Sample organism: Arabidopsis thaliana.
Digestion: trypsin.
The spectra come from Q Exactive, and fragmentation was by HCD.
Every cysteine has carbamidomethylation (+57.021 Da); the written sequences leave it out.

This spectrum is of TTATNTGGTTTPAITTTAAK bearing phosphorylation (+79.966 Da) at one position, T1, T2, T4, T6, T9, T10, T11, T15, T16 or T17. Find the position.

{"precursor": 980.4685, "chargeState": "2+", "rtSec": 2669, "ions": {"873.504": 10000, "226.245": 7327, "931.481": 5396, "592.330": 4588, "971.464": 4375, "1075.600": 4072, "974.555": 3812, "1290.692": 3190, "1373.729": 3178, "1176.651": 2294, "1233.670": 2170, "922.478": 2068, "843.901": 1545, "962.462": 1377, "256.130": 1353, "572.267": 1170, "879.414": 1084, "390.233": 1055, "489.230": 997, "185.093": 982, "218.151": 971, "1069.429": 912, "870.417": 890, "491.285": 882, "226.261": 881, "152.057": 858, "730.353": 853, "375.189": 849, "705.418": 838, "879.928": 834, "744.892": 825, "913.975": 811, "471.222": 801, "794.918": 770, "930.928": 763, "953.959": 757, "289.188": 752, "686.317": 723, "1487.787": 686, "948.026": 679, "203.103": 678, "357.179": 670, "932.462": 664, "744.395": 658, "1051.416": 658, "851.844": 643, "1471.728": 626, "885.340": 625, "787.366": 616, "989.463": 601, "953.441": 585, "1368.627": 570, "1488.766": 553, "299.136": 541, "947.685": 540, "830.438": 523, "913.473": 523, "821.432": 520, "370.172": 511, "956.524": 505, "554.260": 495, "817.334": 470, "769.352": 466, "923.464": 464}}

Take b4 at 375.189, b5 at 489.230 and y15 at 1471.728: this evidence fits T6 and not T4. The evidence from y12 at 1176.651, y13 at 1233.670 and y14 at 1290.692 fits T6 and not T9. On the basis of b5 at 489.230, y17++ at 843.901 and y18++ at 879.414, the site that fits is T6, not T2. The answer is T6, corresponding to TTATNT[Phospho]GGTTTPAITTTAAK.

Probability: 0.99
Ions assigned: y9 (873.504) | p-H3PO4++ (931.481) | y6 (592.330) | p-H2O++ (971.464) | y11 (1075.600) | y10 (974.555) | y14 (1290.692) | y15-H3PO4 (1373.729) | y12 (1176.651) | y13 (1233.670) | y17++ (843.901) | b3-H2O (256.130) | b6-H3PO4 (572.267) | y18++ (879.414) | y4 (390.233) | b5 (489.230) | b2-H2O (185.093) | y2 (218.151) | b11-H2O (1069.429) | y18-H2O++ (870.417) | y5 (491.285) | b4 (375.189) | y7 (705.418) | y16-H3PO4++ M+1 (744.892) | b5-H2O (471.222) | y17-H3PO4++ (794.918) | y3 (289.188) | b8-H3PO4 (686.317) | y16-H3PO4 (1487.787) | b2 (203.103) | b4-H2O (357.179) | y16-H3PO4++ (744.395) | y15 (1471.728) | b9 (885.340) | b9-H3PO4 (787.366) | b11-H3PO4 (989.463) | b14 (1368.627) | y18-H3PO4++ (830.438)